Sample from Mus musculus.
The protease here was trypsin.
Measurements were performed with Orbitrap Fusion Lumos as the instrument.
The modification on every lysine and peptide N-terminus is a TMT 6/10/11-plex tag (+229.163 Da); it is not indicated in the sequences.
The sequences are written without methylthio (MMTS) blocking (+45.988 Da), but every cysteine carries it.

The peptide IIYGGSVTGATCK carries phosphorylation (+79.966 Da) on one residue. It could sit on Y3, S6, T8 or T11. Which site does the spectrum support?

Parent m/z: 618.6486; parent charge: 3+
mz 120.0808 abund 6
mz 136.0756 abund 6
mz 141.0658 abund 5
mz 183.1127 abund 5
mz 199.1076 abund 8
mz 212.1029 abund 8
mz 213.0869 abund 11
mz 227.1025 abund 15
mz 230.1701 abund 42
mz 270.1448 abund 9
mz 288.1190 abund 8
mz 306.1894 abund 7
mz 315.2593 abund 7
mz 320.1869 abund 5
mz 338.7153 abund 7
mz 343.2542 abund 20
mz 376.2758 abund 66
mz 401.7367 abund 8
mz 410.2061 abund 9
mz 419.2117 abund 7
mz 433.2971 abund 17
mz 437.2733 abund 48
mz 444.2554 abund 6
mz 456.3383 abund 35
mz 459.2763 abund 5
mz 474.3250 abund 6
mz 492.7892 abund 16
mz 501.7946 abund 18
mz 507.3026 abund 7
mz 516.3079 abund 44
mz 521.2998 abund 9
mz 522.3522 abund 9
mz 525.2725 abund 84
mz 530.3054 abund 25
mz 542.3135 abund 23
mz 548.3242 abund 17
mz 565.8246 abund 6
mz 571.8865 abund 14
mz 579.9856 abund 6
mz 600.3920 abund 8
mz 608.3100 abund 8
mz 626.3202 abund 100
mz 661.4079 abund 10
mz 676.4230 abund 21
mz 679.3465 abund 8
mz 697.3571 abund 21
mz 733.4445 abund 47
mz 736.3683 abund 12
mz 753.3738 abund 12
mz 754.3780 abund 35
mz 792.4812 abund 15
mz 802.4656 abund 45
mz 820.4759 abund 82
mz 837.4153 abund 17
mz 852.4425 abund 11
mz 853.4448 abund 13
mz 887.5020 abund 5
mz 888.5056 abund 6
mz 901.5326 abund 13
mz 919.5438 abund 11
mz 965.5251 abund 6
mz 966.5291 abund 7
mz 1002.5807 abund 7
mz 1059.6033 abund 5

IIYGGSVT[Phospho]GATCK, with T8 as the site. Modification at T8 explains b6 at 820.4759 and b7 at 919.5438; modification at S6 does not. The site that agrees with y3 at 626.3202, y4 at 697.3571 and y5 at 754.3780 is T8 and not T11. Judged by b4 at 676.4230, b5 at 733.4445 and b6 at 820.4759, the fit is to T8 and not to Y3.

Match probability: 99%
Fragment annotation: 376.28 y1, 525.27 y2, 626.32 y3, 697.36 y4, 754.38 y5, 343.25 b1, 456.34 b2, 676.42 b4, 733.44 b5, 820.48 b6, 919.54 b7, 608.31 y3-H2O, 679.35 y4-H2O, 736.37 y5-H2O, 837.42 y6-H3PO4, 419.21 y6-H3PO4^2, 802.47 b6-H2O, 901.53 b7-H2O, 1002.58 b8-H3PO4, 1059.60 b9-H3PO4, 315.26 a1, 792.48 a6, 136.08 imm Y, 230.17 intact tag